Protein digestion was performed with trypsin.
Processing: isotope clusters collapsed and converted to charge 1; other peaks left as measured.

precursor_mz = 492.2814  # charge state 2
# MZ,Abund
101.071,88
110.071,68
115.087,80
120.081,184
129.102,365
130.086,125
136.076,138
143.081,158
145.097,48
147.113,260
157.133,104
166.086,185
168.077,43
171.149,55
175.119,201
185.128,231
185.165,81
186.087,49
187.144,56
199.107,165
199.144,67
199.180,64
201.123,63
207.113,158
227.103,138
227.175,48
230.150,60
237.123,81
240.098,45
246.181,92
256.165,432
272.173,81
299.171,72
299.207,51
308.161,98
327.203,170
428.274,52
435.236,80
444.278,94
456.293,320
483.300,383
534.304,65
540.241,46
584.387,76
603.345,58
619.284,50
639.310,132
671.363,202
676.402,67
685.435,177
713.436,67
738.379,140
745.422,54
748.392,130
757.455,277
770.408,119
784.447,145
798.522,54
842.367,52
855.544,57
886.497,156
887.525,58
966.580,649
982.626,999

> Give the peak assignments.
y1 +K 147.113; y2 +V 246.181; y7 757.455; y8 +E 886.497; b2 +PE 227.103; b5 +NQA 540.241; b6 +V 639.310; b7 +V 738.379; y1-H2O 129.102; y1-NH3 130.086; y8-NH3 2+ 435.236; a2 199.107; imm(Q) 101.071

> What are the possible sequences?
PENQAVVVK
ID confidence: high

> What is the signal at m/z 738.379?
Peak m/z 738.379 -> b7: the first 7 residues (PENQAVV), charge 1+.

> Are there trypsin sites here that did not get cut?
Missed sites: 0.

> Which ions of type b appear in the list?
b2, b5, b6 and b7.

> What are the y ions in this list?
y1, y2, y7 and y8.